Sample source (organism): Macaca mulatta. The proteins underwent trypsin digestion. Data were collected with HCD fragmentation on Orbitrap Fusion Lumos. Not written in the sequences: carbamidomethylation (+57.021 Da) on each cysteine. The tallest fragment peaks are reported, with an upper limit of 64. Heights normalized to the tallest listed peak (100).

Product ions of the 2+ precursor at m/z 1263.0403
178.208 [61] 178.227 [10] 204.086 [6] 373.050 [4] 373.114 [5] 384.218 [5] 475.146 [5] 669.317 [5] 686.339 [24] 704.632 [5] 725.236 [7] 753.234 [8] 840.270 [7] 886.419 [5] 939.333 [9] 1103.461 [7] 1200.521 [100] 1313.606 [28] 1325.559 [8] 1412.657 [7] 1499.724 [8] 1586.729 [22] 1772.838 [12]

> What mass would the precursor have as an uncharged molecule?
Using (m/z − 1.00728) × 2, the mass is 2524.066 Da.

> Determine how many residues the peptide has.
Residue count: 22.

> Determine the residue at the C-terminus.
Arginine (R).

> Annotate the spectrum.
m/z 686.34: y5
m/z 886.42: y7 +AE
m/z 1103.46: y9 +GC
m/z 1200.52: y10 +P
m/z 1313.61: y11 +L
m/z 1412.66: y12 +V
m/z 1499.72: y13 +S
m/z 1586.73: y14 +S
m/z 1772.84: y16 +SV
m/z 373.11: b3 +DPC
m/z 753.23: b6 +GCY
m/z 840.27: b7 +S
m/z 939.33: b8 +V
m/z 1325.56: b12
m/z 669.32: y5-NH3
m/z 725.24: a6
m/z 475.15: internal PCGC

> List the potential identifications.
DPCGCYSVSSVLPGCAEPWNNR - 99%

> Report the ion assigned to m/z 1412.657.
mz=1412.657; ion=y12; description=the last 12 residues (VLPGCAEPWNNR), charge 1+

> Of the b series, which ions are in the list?
b3, b6, b7, b8 and b12.

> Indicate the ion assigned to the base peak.
m/z 1200.521 is due to y10, that is, the last 10 residues (PGCAEPWNNR), charge 1+.